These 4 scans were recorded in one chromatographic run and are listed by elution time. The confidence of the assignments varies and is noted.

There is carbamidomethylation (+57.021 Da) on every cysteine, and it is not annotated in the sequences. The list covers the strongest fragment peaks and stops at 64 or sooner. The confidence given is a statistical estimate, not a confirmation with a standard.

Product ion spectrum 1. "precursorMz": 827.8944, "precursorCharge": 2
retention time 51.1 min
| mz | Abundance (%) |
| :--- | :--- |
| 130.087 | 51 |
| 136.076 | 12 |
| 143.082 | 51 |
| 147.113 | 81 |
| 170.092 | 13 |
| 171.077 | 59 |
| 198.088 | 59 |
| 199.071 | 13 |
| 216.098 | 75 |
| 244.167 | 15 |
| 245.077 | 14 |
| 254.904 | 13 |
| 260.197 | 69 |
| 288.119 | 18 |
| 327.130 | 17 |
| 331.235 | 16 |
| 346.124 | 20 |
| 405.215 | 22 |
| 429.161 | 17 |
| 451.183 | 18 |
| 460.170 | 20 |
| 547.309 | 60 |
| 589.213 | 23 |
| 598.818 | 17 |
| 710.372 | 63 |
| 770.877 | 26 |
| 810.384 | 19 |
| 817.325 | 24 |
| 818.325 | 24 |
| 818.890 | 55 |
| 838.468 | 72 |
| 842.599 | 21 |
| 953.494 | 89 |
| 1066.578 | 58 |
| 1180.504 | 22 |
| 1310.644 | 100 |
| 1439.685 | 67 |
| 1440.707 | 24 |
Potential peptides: none found
Precursor neutral mass: 1653.774 Da

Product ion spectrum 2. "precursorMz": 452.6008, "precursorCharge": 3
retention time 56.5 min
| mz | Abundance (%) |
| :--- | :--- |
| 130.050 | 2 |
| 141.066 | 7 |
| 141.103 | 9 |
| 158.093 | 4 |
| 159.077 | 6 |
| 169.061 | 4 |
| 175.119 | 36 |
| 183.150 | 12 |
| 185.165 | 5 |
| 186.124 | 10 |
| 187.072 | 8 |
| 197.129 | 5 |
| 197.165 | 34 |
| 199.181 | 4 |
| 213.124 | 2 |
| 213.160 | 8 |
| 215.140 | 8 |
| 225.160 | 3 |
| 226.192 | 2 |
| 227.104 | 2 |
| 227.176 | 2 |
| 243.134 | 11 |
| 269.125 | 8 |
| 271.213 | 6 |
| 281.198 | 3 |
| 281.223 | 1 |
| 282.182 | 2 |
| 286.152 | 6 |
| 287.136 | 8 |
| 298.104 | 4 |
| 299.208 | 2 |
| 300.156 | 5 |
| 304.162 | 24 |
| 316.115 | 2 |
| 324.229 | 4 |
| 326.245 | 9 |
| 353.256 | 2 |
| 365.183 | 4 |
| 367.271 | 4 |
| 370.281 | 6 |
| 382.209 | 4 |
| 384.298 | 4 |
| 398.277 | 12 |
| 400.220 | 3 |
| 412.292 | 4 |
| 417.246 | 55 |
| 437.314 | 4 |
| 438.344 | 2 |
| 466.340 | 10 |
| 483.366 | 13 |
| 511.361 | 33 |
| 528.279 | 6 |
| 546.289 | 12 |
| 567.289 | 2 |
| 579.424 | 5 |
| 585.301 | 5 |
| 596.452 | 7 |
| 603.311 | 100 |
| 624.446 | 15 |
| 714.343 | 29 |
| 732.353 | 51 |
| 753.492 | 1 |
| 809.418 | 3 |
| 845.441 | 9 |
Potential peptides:
- VILDAVAKELER: 0.80
- other: 0.20
Precursor neutral mass: 1354.781 Da
Peak labels: 175.12 is y1; 304.16 is y2; 417.25 is y3; 546.29 is y4; 213.16 is b2; 326.25 is b3; 158.09 is y1-NH3; 286.15 is y2-H2O; 287.14 is y2-NH3; 400.22 is y3-NH3; 528.28 is y4-H2O; 185.17 is a2; 299.21 is VAK internal; 300.16 is LDA internal

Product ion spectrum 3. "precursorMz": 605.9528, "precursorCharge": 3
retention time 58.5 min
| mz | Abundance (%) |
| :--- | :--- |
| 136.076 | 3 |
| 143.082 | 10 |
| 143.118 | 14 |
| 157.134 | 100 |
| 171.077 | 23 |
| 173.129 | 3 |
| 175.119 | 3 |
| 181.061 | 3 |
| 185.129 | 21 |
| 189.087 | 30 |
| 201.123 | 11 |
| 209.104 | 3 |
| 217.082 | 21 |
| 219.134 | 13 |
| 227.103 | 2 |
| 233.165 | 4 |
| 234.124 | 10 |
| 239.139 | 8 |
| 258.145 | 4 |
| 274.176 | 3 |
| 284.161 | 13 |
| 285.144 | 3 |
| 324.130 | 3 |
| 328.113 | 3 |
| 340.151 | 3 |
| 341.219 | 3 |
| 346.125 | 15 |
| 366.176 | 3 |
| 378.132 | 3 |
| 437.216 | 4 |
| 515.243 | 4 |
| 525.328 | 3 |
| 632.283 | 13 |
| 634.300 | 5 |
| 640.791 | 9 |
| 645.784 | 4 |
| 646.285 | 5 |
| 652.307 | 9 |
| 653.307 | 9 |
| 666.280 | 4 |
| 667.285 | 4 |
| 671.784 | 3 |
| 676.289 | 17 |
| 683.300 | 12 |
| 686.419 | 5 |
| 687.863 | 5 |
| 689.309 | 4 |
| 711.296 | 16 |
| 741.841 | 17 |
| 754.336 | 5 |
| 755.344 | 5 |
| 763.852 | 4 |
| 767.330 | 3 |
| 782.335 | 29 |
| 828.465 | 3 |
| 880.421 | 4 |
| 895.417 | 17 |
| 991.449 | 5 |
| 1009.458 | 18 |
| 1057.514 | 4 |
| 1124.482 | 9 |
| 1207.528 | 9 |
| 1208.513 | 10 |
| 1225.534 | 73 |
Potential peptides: not identified
Precursor neutral mass: 1814.837 Da

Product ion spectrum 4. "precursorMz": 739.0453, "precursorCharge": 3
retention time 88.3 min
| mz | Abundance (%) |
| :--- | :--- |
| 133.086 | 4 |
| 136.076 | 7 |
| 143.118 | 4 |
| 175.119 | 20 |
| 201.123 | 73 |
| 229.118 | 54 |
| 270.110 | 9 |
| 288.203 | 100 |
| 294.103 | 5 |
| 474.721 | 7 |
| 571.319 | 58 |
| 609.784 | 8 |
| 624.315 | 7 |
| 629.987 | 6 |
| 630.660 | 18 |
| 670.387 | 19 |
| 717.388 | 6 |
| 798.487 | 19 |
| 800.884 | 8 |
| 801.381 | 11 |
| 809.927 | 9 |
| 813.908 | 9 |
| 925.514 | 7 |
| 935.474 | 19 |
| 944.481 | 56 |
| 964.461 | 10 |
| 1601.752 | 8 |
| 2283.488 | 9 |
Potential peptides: not identified
Precursor neutral mass: 2214.114 Da

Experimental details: Species of origin: Mus musculus. Sample details: material: soleus muscle fiber sarcoplasm, laser-microdissected; extract: tryptic digest. Digestion: trypsin. Instrument for these spectra: Q Exactive.